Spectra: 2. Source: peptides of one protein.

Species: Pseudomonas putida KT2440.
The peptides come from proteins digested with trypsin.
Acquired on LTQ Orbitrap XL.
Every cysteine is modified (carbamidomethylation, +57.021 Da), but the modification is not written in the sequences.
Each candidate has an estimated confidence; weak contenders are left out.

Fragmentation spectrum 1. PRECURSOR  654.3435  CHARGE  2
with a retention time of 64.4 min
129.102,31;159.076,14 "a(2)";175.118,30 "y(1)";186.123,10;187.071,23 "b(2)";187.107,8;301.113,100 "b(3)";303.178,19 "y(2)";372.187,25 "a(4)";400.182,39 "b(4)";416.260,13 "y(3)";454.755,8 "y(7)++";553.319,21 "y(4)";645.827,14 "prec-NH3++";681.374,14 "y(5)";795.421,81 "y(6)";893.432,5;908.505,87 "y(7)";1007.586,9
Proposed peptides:
1. DANVINQHIQR (prob. 99%)

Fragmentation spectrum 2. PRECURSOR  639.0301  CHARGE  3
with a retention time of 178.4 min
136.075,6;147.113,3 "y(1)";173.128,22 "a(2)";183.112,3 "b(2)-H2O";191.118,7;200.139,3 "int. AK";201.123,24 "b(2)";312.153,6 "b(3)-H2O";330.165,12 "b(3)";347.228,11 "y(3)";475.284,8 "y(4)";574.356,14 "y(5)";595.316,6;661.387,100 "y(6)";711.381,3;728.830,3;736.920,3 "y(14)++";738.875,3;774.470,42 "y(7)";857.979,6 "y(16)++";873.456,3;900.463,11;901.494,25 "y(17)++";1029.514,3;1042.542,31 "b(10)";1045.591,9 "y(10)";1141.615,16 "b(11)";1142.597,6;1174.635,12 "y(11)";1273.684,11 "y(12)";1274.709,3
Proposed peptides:
1. LSELAKVEGDVISVQSLK (prob. 98%)

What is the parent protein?
Large ribosomal subunit protein uL15 (rplO, Q88QL6).

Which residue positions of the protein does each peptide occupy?
LSELAKVEGDVISVQSLK (79-96), DANVINQHIQR (97-107).

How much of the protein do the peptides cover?
A total of 29 of 144 residues (20%).